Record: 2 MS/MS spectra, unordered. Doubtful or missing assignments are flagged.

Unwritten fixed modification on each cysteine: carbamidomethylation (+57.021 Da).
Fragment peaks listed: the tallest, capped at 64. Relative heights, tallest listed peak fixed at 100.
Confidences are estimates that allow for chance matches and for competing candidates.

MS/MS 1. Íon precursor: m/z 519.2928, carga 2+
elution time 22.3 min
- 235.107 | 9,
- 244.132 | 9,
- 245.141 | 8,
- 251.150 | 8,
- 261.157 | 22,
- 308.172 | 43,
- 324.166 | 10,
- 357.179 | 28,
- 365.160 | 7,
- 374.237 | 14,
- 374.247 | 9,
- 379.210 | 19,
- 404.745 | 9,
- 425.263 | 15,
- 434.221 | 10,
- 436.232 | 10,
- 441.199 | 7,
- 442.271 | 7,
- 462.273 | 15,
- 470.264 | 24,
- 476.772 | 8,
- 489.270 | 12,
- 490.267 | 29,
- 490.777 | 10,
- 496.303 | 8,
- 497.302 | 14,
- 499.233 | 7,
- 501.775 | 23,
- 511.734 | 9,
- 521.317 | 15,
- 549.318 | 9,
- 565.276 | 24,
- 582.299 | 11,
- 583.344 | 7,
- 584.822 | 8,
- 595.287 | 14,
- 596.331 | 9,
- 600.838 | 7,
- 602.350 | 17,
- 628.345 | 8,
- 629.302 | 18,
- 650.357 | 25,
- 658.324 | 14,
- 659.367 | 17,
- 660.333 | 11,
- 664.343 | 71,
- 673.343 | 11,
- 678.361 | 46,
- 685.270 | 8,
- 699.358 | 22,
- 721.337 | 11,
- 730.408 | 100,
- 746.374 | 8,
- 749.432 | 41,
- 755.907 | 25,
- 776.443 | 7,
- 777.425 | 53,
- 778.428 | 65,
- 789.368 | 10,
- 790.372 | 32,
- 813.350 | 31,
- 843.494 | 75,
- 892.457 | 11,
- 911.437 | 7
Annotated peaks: [(261.157, "y2 +NK"), (374.237, "y3 +L"), (489.270, "y4 +D"), (602.350, "y5 +I"), (659.367, "y6 +G"), (730.408, "y7 +A"), (843.494, "y8 +I"), (490.777, "y9^2 +H"), (308.172, "b3 +GHI"), (379.210, "b4 +A"), (436.232, "b5 +G"), (549.318, "b6 +I"), (664.343, "b7 +D"), (777.425, "b8 +L"), (244.132, "y2-NH3"), (521.317, "a6"), (749.432, "a8"), (357.179, "int AGID")]
Likeliest peptide: GHIAGIDLNK - 0.50; GHIAGIDINK - 0.50
I/L variants: identical fragment masses.

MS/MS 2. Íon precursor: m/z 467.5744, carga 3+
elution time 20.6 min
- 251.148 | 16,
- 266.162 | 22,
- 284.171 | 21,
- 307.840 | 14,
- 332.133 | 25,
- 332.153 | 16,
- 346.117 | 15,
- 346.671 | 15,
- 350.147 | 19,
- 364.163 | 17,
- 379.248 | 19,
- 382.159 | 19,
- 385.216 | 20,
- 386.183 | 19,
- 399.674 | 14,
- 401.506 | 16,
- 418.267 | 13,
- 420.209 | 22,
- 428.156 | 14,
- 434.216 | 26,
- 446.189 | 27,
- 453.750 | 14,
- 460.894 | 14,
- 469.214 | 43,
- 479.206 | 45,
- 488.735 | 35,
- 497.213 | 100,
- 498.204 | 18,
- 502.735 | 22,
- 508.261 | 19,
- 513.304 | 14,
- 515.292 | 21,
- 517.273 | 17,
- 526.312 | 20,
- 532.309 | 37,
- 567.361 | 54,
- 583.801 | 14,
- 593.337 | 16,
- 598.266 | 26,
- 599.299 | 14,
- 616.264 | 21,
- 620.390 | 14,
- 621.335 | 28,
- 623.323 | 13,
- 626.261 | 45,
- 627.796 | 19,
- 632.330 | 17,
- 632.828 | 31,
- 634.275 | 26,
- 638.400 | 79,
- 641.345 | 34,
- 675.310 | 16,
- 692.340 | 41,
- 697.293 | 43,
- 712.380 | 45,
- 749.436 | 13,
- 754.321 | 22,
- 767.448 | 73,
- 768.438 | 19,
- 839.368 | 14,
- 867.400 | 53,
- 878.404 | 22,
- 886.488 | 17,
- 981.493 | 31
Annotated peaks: [(284.171, "y2 +HK"), (567.361, "y5 +GII"), (638.400, "y6 +A"), (767.448, "y7 +E"), (583.801, "y10^2 +DFH"), (632.330, "y11^2 +P"), (350.147, "b3 +HPD"), (497.213, "b4 +F"), (634.275, "b5 +H"), (382.159, "b6^2 +E"), (446.189, "b8^2 +AG"), (502.735, "b9^2 +I"), (627.796, "b11^2 +IH"), (266.162, "y2-H2O"), (379.248, "y3-H2O"), (749.436, "y7-H2O"), (886.488, "y8-H2O"), (623.323, "y11-H2O^2"), (332.133, "b3-H2O"), (479.206, "b4-H2O"), (616.264, "b5-H2O"), (626.261, "int PDFHE"), (697.293, "int PDFHEA")]
Likeliest peptide: HPDFHEAGIIHK - 0.50; HPDFHEAGLIHK - 0.50
I/L variants: identical fragment masses.

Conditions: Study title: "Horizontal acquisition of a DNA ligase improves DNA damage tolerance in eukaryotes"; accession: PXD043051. The origin of the sample is Adineta vaga. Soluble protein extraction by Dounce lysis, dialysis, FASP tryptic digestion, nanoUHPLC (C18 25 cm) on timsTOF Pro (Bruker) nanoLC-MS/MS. Sample conditions: material: whole animal soluble protein extract. Proteolysis: trypsin. Measured on timsTOF Pro.